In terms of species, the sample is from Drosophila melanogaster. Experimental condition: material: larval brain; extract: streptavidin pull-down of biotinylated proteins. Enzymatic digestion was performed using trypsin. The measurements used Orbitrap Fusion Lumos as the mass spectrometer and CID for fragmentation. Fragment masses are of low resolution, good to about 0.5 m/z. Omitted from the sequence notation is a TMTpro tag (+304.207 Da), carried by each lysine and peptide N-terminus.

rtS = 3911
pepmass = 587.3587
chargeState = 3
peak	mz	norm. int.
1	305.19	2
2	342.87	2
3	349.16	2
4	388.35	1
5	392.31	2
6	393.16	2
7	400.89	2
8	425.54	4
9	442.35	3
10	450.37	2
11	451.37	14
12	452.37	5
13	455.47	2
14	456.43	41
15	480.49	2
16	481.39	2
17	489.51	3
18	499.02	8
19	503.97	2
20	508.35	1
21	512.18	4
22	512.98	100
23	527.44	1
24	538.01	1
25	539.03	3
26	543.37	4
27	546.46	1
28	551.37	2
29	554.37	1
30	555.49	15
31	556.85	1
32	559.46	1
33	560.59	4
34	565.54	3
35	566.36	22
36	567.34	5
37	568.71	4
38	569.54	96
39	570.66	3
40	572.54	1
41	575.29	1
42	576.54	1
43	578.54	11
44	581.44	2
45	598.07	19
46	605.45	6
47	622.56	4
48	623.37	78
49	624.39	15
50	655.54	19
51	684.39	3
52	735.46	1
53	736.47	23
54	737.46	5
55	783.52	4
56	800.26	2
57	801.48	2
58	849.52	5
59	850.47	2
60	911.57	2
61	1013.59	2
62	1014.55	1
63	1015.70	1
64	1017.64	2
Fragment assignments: 392.31 [b4²⁺], 442.35 [b1], 451.37 [y1], 452.37 [y1 isotope], 456.43 [b5²⁺], 489.51 [y6²⁺], 512.98 [b6²⁺], 539.03 [y7²⁺], 555.49 [b2], 566.36 [y2], 567.34 [y2 isotope], 569.54 [b7²⁺], 598.07 [b8²⁺], 605.45 [y3-H2O], 623.37 [y3], 624.39 [y3 isotope], 655.54 [b9²⁺], 684.39 [b3], 736.47 [y4], 737.46 [y4 isotope], 783.52 [b4], 849.52 [y5], 850.47 [y5 isotope], 911.57 [b5]
Proposed sequence: HIEVQLLGDK (confidence 99%)
Mods: only the fixed ones
Error: +3.0 ppm
Matched intensity: 83%
Measured neutral mass: 1759.054 Da